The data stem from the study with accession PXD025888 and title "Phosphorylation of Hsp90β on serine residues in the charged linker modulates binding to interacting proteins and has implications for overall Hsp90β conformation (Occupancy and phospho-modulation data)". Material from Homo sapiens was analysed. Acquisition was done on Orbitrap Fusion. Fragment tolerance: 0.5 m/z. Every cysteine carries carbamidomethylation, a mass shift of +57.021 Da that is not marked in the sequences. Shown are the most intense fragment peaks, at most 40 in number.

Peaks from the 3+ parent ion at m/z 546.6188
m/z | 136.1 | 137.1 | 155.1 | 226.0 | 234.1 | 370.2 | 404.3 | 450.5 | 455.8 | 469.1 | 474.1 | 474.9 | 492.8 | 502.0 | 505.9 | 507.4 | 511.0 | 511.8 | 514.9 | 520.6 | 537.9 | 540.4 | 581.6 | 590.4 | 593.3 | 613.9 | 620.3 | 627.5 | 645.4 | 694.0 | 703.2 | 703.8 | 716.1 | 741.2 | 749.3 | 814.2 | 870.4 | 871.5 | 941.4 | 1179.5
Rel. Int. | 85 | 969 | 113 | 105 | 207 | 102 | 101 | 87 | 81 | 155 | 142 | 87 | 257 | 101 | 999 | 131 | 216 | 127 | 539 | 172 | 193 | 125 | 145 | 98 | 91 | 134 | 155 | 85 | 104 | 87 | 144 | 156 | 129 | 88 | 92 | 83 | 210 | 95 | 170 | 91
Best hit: PK(+8)PQTHAGPSCVGSAK(+8)
Certainty: 0.99
Other contenders: none
Chemical formula: C56[13C]12H112N18[15N]4O22S
Error: +1.2 ppm
Cleavages seen: 8 of 15
Taxon: Homo sapiens
Stretches of unproven order: P1-K2, P3-Q4, T5-H6, G8-P9, S10-V12, G13-S14
Fragment assignments: 137.1 = y1-H2O; 155.1 = y1; 226.0 = y2; 234.1 = b2; 370.2 = y4; 404.3 = b8-H2O(2+); 469.1 = y5 or y14(3+); 590.4 = y12(2+); 645.4 = y13-H2O(2+); 694.0 = y14-H2O(2+); 703.2 = y14(2+); 716.1 = y7; 870.4 = y9; 871.5 = y9 iso1; 941.4 = y10; 1179.5 = y12